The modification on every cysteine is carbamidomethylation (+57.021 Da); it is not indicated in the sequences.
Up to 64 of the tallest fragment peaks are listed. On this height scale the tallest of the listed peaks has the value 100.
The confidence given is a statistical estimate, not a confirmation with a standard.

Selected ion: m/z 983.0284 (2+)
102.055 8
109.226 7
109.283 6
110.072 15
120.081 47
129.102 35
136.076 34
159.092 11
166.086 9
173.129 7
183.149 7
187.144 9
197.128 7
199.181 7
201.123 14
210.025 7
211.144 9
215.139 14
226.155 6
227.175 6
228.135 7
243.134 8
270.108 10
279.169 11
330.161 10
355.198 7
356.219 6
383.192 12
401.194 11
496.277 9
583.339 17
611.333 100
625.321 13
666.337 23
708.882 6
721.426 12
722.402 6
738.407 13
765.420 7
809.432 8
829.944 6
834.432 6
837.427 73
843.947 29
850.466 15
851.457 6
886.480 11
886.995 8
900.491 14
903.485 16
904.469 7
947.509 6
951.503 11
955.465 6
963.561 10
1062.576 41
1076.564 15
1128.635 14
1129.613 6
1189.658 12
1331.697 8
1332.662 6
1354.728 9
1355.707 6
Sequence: [Acetyl]-MRAPIPEPKPGDLIEIF, very strong, 99%
Monoisotopic mass: 1964.0441 Da; Share of listed intensity explained: 62%; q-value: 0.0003; Protein's organism: Homo sapiens; Residues the ladder does not order: M1-R2, P4-I5, P6-E7, P8-K9, P10-D12, L13-E15
Peak identities:
102.055: imm(E)
120.081: imm(F)
166.086: y1
183.149: internal PI-CO
199.181: internal LI-CO
211.144: internal PI
215.139: internal IE-CO
226.155: internal PK
227.175: internal LI
243.134: internal IE
270.108: internal PGD
279.169: y2
330.161: b2
355.198: internal EPK
356.219: internal LIE
383.192: b3-H2O
401.194: b3
496.277: internal PGDLI
583.339: a5
611.333: b5
625.321: internal PGDLIE
666.337: b12^2+
809.432: a7
837.427: b7
843.947: b15^2+
900.491: b16^2+
903.485: y8
1062.576: b9
1128.635: y10
1331.697: b12
1354.728: y12

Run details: organism=Homo sapiens. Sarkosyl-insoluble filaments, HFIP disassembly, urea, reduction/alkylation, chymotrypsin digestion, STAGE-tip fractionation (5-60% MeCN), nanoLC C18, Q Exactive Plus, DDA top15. Recorded for this sample: material: prefrontal cortex, sarkosyl-insoluble filament extract; clinical group: FTLD-TDP type C; extract: sarkosyl-insoluble, chymotrypsin digest; fraction: 1. Peptides were generated by digestion with chymotrypsin. Acquisition: HCD on Q Exactive Plus.